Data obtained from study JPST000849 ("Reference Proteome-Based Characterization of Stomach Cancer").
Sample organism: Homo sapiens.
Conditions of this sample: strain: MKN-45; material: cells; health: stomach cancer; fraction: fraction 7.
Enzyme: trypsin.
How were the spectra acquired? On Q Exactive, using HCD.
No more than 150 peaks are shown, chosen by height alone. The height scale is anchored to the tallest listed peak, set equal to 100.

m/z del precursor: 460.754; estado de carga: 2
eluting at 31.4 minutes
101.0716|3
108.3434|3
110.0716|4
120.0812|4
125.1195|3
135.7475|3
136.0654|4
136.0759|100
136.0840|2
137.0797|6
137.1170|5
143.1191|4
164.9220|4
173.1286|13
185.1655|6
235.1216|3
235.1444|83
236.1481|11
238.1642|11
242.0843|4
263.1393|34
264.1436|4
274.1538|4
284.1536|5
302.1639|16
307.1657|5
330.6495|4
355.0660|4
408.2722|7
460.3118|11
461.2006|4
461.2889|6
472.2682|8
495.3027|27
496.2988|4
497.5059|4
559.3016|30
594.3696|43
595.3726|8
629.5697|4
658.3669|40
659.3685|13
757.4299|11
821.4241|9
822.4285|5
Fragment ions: 302.1639 = y2, 472.2682 = y4, 559.3016 = y5, 658.3669 = y6, 821.4241 = y7, 263.1393 = b2, 137.1170 = y1-H2O, 238.1642 = y2-CH4SO, 284.1536 = y2-H2O, 408.2722 = y4-CH4SO, 495.3027 = y5-CH4SO, 594.3696 = y6-CH4SO, 757.4299 = y7-CH4SO, 235.1444 = a2, 136.0759 = imm(Y), 137.0797 = imm(Y) M+1, 236.1481 = a2 M+1, 264.1436 = b2 M+1, 595.3726 = y6-CH4SO M+1, 659.3685 = y6 M+1, 822.4285 = y7 M+1
Peptide call: VYVSGLM[Oxidation]K[Label:13C(6)15N(2)]
Confidence: 0.99
PTMs: oxidation on M7 and a heavy SILAC label on K8
Formula: C35[13C]6H69N7[15N]2O12S
Theoretical neutral mass: 919.4928 Da
Explained intensity: 81%
Cleavages seen: 5 of 7
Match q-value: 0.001
Source protein: Adipocyte plasma membrane-associated protein (APMAP, Q9HDC9)
Residues: 284-291
Species: Homo sapiens
Measured neutral mass: 919.493 Da